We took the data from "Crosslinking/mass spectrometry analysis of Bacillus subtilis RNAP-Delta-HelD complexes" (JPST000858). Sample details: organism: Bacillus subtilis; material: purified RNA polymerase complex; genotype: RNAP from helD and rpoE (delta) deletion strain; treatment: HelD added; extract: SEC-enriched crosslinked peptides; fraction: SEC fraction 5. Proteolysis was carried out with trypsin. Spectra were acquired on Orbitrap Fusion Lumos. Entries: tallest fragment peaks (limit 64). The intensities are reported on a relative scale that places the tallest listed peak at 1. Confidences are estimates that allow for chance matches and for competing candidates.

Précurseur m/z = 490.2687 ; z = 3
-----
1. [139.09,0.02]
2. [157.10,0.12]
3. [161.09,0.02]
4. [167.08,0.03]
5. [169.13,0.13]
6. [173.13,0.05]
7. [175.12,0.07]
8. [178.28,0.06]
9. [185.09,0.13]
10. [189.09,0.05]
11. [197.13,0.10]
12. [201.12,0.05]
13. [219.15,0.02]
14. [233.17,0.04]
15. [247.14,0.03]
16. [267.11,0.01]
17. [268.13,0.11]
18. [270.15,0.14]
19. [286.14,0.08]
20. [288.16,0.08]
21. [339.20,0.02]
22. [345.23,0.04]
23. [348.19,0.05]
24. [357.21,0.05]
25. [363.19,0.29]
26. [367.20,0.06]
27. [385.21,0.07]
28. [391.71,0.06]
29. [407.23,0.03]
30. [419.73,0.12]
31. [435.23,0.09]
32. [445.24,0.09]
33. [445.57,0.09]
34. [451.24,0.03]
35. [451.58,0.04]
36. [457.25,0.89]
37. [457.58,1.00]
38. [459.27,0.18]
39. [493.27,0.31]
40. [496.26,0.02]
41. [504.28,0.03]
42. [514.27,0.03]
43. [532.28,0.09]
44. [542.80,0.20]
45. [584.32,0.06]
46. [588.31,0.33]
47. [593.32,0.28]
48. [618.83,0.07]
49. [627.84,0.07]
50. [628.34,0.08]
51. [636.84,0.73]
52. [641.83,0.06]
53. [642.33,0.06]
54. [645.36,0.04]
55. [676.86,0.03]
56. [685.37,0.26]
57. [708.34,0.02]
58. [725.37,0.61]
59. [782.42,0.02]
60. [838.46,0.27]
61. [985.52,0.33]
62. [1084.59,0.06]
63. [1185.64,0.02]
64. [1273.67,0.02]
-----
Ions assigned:
157.10,internal PS-CO
161.09,internal ST-CO
167.08,internal PS-H2O
169.13,a2
173.13,internal TV-CO
175.12,y1
185.09,internal PS
189.09,internal ST
197.13,b2
201.12,internal TV
219.15,internal VF-CO
247.14,internal VF
267.11,internal HE
268.13,internal PST-H2O
270.15,internal STV-H2O
286.14,internal PST
288.16,internal STV
345.23,y3
348.19,internal TVF
357.21,a4
363.19,y6²⁺
367.20,b4-H2O
385.21,b4
419.73,y7²⁺
435.23,internal STVF
457.25,y12³⁺
457.58,y12³⁺ M+1
459.27,y4
493.27,y8²⁺
532.28,internal PSTVF
542.80,y9²⁺
584.32,y10-H2O²⁺
588.31,y5
593.32,y10²⁺
627.84,y11-H2O²⁺
628.34,y11-H2O²⁺ M+1
636.84,y11²⁺
645.36,internal PSTVFI
685.37,y12²⁺
708.34,y6-NH3
725.37,y6
838.46,y7
985.52,y8
1084.59,y9
1185.64,y10
Peptide call: VPSTVFIHENGIR
How sure: 99%
Mods: none | Chemical formula: C66H105N19O19 | Monoisotopic mass: 1467.7834 Da | Mass error: +0.6 ppm | Matched intensity: 91% | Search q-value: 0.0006 | Precursor neutral mass: 1467.784 Da | Stretches of unproven order: G11-I12